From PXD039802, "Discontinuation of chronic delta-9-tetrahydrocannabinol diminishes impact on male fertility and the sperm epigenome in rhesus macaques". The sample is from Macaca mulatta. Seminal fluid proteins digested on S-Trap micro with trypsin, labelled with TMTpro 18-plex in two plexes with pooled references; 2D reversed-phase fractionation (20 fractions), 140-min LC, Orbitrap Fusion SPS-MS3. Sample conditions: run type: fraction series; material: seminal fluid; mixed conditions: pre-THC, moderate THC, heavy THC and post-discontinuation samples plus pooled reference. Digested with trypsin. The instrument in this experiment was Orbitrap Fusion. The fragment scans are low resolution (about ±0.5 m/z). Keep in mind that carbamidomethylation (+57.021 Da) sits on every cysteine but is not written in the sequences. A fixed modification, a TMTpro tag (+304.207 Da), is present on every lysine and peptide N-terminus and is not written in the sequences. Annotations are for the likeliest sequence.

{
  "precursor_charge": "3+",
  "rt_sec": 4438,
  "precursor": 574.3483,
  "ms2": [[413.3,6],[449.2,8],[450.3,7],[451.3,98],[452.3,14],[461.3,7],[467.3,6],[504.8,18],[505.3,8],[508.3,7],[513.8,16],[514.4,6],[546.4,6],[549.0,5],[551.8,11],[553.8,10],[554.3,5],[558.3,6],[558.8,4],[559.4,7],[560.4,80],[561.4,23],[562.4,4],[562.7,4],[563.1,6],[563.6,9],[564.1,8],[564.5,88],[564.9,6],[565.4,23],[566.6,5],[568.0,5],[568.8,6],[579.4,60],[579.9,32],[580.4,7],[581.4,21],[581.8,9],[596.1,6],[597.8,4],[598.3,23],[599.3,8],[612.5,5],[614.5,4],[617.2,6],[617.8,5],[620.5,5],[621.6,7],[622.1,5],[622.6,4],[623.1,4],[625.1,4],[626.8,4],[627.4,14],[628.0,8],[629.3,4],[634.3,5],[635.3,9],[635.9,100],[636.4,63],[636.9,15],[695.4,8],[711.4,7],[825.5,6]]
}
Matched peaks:
451.3,y1 +K
564.5,y2 +L
695.4,y3 +M
449.2,y5 2+ +SN
581.4,y8 2+ +PPA
461.3,b2 +GV
560.4,b3 +V
825.5,b6 +PPA
513.8,b8 2+ +SN
579.4,b9 2+ +M
635.9,b10 2+ +L
504.8,b8-H2O 2+
452.3,y1 isotope
561.4,b3 isotope
Best hit: GVVPPASNMLK
How sure: 99%
PTMs: only the fixed ones
Elemental formula: C65[13C]14H135N15[15N]4O20S
Error: +1.6 ppm
Backbone bonds with an ion: 6 of 10
Order taken from the database: G1-V2, P4-A6, S7-N8